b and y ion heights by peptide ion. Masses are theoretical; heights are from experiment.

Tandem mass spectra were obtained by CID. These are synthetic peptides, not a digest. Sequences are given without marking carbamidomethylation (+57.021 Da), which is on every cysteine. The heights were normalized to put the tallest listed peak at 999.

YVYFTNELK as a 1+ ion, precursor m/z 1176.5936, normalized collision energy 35
389.239,40 y3
426.202,90 b3
503.282,250 y4
573.271,50 b4
604.330,450 y5
674.318,70 b5
751.398,559 y6
788.361,70 b6
914.462,999 y7
917.404,490 b7
1013.530,250 y8
1030.488,200 b8

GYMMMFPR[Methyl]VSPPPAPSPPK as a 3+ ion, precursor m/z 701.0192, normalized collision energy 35
221.092,40 b2
263.155,30 y5(2+)
341.218,20 y3
347.200,20 y7(2+)
352.133,150 b3
395.727,70 y8(2+)
428.250,20 y4
444.253,829 y9(2+)
483.173,90 b4
487.769,120 y10(2+)
514.729,80 b8(2+)
525.303,110 y5
537.303,50 y11(2+)
564.264,240 b9(2+)
596.340,60 y6
607.780,470 b10(2+)
614.214,270 b5
622.362,90 y12(2+)
656.306,230 b11(2+)
670.888,669 y13(2+)
693.393,390 y7
704.832,20 b12(2+)
744.422,819 y14(2+)
753.359,40 b13(2+)
761.282,240 b6
788.877,200 b14(2+)
790.446,180 y8
809.942,999 y15(2+)
837.404,60 b15(2+)
858.335,50 b7
875.463,899 y16(2+)
880.920,60 b16(2+)
887.499,559 y9
929.446,80 b17(2+)
940.983,460 y17(2+)
974.531,110 y10
977.972,90 b18(2+)
1028.451,20 b8
1127.520,40 b9
1214.552,270 b10

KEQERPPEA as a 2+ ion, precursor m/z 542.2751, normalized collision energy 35
258.145,115 b2
316.150,49 y3
384.704,16 b6(2+)
386.203,49 b3
413.203,540 y4
413.706,115 y7(2+)
433.230,65 b7(2+)
497.751,508 b8(2+)
515.246,82 b4
569.304,393 y5
671.347,279 b5
698.347,262 y6
826.405,852 y7
955.448,999 y8

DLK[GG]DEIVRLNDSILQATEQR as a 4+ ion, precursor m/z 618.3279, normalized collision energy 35
229.118,10 b2
267.138,30 y4(2+)
293.645,70 b4(2+)
303.178,120 y2
358.167,130 b5(2+)
366.685,80 y6(2+)
414.709,140 b6(2+)
423.227,190 y7(2+)
432.220,170 y3
471.256,40 b3
504.927,40 b12(3+)
515.278,20 y13(3+)
533.268,450 y4
542.293,90 b8(2+)
580.799,500 y10(2+)
586.283,220 b4
598.835,20 b9(2+)
604.305,380 y5
623.002,30 b15(3+)
646.681,649 b16(3+)
655.857,20 b10(2+)
680.364,240 b17(3+)
713.370,30 b11(2+)
715.326,110 b5
723.378,20 b18(3+)
732.363,330 y6
748.064,110 y18(3+)
756.886,300 b12(2+)
766.064,20 b19(3+)
813.428,999 b13(2+)
828.410,30 b6
845.448,40 y7
869.970,250 b14(2+)
878.489,10 y15(2+)
934.000,270 b15(2+)
969.518,70 b16(2+)
1020.042,10 b17(2+)